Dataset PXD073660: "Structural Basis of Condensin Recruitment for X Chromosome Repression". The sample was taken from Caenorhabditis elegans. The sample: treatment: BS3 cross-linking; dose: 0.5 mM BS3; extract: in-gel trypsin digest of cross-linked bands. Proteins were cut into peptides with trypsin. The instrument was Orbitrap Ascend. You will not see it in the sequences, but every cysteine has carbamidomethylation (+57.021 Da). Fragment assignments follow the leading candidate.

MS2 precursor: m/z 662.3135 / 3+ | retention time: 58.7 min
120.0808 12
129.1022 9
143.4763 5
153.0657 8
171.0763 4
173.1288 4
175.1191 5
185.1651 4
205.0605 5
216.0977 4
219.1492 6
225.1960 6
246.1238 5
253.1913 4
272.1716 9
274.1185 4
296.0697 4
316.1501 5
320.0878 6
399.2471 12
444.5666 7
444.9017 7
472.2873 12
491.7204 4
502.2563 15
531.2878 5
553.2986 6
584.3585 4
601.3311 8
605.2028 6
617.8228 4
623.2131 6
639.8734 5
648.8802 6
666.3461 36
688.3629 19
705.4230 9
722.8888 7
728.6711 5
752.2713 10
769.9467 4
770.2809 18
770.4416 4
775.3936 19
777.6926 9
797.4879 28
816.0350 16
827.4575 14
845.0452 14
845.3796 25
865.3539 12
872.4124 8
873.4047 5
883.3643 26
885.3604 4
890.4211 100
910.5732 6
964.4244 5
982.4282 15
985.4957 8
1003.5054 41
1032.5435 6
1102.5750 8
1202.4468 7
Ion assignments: y1 +R at 175.1191, y2 +P at 272.1716, y4 +SL at 472.2873, y5 +E at 601.3311, y6 +S at 688.3629, y7 +S at 775.3936, y8 +N(deam) at 890.4211, y9 +L at 1003.5054, y9²⁺ at 502.2563, y10 +V at 1102.5750, b2 +SW at 274.1185, b5 +M(ox)SD at 623.2131, b6 +F at 770.2809, b7 +I at 883.3643, b8 +V at 982.4282, y8-H2O at 872.4124, y9-H2O at 985.4957, b5-H2O at 605.2028, b6-H2O at 752.2713, b7-H2O at 865.3539, b8-H2O at 964.4244, a2 at 246.1238, internal-LN(deam)S at 316.1501, immonium F at 120.0808
Potential peptides:
1. SWM(ox)SDFIVLN(deam)SSESLPR | secure, 98%
Modifications: oxidation on M3 and deamidation on N10
Formula: C87H133N21O30S
Precursor mass error: -3.1 ppm
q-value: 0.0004
Source protein: Condensin complex subunit dpy-26 (dpy-26, G5EGE9)
Location: 1175-1191
Observed mass: 1983.919 Da
Order not fixed by the main ion series: S1-W2, M3-D5, S14-L15